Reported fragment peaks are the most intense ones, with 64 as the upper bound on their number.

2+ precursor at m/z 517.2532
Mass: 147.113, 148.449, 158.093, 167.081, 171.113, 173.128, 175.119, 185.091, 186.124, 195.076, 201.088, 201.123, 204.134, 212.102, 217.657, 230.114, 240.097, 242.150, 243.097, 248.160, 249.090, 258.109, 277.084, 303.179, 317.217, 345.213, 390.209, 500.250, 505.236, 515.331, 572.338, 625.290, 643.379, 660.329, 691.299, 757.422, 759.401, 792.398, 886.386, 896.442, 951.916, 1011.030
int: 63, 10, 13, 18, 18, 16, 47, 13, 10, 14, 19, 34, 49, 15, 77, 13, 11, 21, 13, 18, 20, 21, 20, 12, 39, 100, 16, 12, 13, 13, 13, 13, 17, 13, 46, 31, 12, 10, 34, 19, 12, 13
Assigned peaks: 147.113 -> y1, 248.160 -> y2, 345.213 -> y3, 572.338 -> y5, 643.379 -> y6, 757.422 -> y7, 277.084 -> b2, 625.290 -> b6-CH4SO, 249.090 -> a2
Candidates:
1) M[Oxidation]ENANLPTK (confidence 99%)
Modifications: oxidation on M1 | Chemical formula: C42H72N12O16S | Precursor mass error: +0.8 ppm | Backbone bonds with an ion: 6 of 8 | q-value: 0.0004 | Protein: Actin remodeling regulator NHS (NHS, Q6T4R5) | Position in protein: 901-909 | Order not shown by the fragments: M1-E2, N5-L6

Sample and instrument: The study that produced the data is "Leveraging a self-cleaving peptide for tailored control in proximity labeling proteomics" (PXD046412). The sample was obtained from Homo sapiens. Conditions of this sample: material: cells; extract: streptavidin pull-down of biotinylated proteins. The proteins underwent trypsin digestion. Measured on Q Exactive HF. Peaks come from MaxQuant's processed lists, in which most multiply charged fragments are given as 1+.